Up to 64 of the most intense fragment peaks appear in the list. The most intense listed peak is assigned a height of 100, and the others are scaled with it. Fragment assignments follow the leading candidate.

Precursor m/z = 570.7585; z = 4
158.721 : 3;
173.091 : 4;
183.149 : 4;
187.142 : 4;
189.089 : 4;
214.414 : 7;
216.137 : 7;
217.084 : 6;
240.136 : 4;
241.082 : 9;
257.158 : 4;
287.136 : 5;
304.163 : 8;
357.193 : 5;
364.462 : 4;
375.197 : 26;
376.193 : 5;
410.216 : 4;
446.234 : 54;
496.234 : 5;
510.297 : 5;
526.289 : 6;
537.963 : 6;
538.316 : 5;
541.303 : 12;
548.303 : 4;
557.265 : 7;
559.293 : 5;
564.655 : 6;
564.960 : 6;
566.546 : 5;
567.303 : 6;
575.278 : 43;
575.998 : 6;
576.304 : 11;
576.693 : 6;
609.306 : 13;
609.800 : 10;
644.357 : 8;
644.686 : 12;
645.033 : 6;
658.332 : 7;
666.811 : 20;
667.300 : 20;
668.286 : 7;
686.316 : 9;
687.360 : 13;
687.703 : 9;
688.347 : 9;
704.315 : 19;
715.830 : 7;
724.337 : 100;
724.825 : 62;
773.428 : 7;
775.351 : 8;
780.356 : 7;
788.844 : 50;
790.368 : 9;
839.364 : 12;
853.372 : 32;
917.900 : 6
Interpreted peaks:
173.09 → a2+
287.14 → y2-NH3+
304.16 → y2+
357.19 → b3+
375.20 → y3+
446.23 → y4+
541.30 → b5+
557.27 → y5-H2O+
575.28 → y5+
609.31 → b10++
666.81 → b11++
686.32 → y6-H2O+
687.36 → b6-NH3+
704.32 → y6+
715.83 → b12-NH3++
724.34 → b12++
788.84 → b13++
853.37 → b14++
917.90 → b15++
First choice: AERIAYQRNDDDEEEAARE [almost certain, 99%]
Modified residues: none; Elemental formula: C91H142N30O39; Calculated mass: 2279.0050 Da; Mass error: -0.1 ppm; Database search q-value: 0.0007; Taxon: Homo sapiens; Observed mass: 2279.005 Da; Order taken from the database: A1-R3, I4-A5, Y6-D10, R18-E19

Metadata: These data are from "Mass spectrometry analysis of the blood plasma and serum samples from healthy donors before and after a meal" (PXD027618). Source organism: Homo sapiens. Healthy donors gave serum before a meal and 3, 5, 7 and 9 h after a meal to follow how microbiota-derived (non-human) peptides in the bloodstream change over time after food intake. Serum peptidomes were searched against a combined human and human-microbiota protein database. There was no protease digestion in this experiment. Instrument | Q Exactive HF.